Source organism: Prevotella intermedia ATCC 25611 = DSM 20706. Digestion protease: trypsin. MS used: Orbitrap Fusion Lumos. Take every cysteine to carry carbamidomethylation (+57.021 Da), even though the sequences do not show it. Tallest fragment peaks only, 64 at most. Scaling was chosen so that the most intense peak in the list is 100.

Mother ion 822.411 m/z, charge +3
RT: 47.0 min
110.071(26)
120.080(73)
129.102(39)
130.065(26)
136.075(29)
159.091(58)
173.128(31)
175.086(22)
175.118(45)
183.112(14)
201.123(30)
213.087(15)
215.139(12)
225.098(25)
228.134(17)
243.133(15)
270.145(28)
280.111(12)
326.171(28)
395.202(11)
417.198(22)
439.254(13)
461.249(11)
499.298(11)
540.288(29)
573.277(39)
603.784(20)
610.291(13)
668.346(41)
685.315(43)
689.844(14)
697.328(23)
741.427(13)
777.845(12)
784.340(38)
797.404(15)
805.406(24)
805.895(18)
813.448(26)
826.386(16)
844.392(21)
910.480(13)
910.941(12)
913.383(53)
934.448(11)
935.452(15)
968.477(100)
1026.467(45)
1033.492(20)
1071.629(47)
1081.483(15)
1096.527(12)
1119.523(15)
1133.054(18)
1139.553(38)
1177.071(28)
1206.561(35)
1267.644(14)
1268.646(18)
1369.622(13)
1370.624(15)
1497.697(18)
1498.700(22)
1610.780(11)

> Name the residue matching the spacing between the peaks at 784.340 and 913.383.
The separation is 129.043, consistent with glutamate (E) at residue mass 129.043.

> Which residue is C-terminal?
The residue is arginine (R).

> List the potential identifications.
ISSLEPDLIDDKLIEYCAQSR [very high, 99%]

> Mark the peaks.
136.075 (imm(Y)), 173.128 (a2), 175.118 (y1), 183.112 (b2-H2O), 201.123 (b2), 270.145 (b3-H2O), 326.171 (int. PDL), 417.198 (int. SSLE), 439.254 (int. PDLI), 461.249 (y4), 784.340 (y6), 805.895 (y13++), 910.941 (y15-H2O++), 913.383 (y7), 968.477 (y16++), 1026.467 (y8), 1133.054 (y19++), 1139.553 (y9), 1267.644 (y10), 1268.646 (y10 13C), 1497.697 (y12), 1498.700 (y12 13C), 1610.780 (y13)

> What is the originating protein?
Uncharacterized protein (PIOMA14_I_0723, A0A0S3UIB0), residues 239 to 259; the same sequence is also encoded elsewhere (other genes: 12).

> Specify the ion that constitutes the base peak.
The peak at m/z 968.477 belongs to y16++, i.e. the last 16 residues (PDLIDDKLIEYCAQSR), charge 2+.